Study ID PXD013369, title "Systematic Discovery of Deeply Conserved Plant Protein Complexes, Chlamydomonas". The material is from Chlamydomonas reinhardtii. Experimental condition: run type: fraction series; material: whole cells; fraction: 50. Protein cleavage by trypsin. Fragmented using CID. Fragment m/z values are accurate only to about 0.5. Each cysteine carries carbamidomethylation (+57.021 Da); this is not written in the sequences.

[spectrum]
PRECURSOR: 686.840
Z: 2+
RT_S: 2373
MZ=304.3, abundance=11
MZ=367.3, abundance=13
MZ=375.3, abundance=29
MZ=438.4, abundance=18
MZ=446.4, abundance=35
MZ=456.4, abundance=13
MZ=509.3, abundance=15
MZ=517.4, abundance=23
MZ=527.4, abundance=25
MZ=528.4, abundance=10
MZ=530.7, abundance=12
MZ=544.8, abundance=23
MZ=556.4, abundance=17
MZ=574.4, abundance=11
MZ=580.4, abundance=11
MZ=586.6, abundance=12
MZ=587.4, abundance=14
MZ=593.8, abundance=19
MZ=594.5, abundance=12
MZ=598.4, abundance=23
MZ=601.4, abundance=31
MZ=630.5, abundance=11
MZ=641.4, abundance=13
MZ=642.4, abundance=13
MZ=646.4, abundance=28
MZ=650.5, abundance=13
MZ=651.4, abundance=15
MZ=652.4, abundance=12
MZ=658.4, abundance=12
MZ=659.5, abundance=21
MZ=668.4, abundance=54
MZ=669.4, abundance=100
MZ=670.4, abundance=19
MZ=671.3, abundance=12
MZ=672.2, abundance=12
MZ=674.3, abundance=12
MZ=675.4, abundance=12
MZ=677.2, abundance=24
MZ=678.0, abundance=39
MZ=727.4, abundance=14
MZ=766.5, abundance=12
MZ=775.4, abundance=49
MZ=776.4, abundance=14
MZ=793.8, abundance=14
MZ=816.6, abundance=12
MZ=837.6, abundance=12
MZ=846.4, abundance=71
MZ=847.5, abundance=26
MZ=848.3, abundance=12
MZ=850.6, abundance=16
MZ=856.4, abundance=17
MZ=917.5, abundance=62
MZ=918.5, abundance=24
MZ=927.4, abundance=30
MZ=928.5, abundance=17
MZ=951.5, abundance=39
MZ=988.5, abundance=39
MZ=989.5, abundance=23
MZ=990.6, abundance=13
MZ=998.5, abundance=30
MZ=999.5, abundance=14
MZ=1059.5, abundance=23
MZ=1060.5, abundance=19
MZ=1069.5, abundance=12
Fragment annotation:
* 304.3 = y2 +ER
* 375.3 = y3 +A
* 446.4 = y4 +A
* 517.4 = y5 +A
* 646.4 = y6 +E
* 775.4 = y7 +E
* 846.4 = y8 +A
* 917.5 = y9 +A
* 988.5 = y10 +A
* 1059.5 = y11 +A
* 456.4 = b5
* 527.4 = b6 +A
* 598.4 = b7 +A
* 727.4 = b8 +E
* 856.4 = b9 +E
* 927.4 = b10 +A
* 998.5 = b11 +A
* 1069.5 = b12 +A
* 367.3 = b4-H2O
* 438.4 = b5-H2O
* 509.3 = b6-H2O
* 580.4 = b7-H2O
* 678.0 = precursor-H2O++
* 528.4 = b6 13C
* 776.4 = y7 13C
* 847.5 = y8 13C
* 918.5 = y9 13C
* 928.5 = b10 13C
* 989.5 = y10 13C
* 999.5 = b11 13C
* 1060.5 = y11 13C
Putative peptide: EALAAAAEEAAAER
How sure: 99%
Modified residues: none
Share of listed intensity explained: 55%
Bonds covered: 10 of 13
From protein: GRIP domain-containing protein (CHLRE_05g236050v5, A0A2K3DSS4)
Observed mass: 1371.665 Da
Order not shown by the fragments: E1-L3, E13-R14